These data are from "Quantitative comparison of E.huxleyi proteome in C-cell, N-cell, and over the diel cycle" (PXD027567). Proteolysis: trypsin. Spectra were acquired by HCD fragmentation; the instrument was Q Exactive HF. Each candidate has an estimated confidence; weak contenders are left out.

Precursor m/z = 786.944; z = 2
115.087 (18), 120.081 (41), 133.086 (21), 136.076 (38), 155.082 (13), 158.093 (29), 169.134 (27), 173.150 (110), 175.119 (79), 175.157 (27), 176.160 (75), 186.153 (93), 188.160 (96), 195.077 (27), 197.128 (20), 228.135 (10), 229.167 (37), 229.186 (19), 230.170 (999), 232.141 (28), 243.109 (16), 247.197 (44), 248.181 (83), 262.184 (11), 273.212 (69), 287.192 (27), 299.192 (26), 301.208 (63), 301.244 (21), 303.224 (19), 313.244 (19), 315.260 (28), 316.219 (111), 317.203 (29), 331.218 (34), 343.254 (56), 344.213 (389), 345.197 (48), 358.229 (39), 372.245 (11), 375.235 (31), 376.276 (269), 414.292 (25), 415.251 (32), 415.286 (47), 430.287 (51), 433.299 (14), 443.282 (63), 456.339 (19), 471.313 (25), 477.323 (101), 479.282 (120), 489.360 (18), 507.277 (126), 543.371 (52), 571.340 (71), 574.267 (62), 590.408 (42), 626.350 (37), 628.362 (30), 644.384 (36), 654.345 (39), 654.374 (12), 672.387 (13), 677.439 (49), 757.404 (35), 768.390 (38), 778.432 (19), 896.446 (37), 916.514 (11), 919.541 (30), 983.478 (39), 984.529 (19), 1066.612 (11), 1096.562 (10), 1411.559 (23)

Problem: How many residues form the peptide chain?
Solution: 9 residues.

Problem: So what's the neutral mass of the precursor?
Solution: Neutral mass: 1571.873 Da; formula: (m/z − 1.00728) × 2.

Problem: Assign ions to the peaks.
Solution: immonium F 120.081, immonium Y 136.076, intact tag 230.170, a1 316.219, b1 344.213, y1 376.276, y2 477.323, a2 479.282, b2 507.277, y3 590.408, a3 626.350, b3 654.345, y4 677.439, b4 768.390, precursor-NH3++ 778.432, b5 896.446, y6 919.541, b6 983.478, y7 1066.612, b7 1096.562

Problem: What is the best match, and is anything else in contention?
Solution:
1. [TMT6plex]-NYFNQSLTK[TMT6plex] [near certain]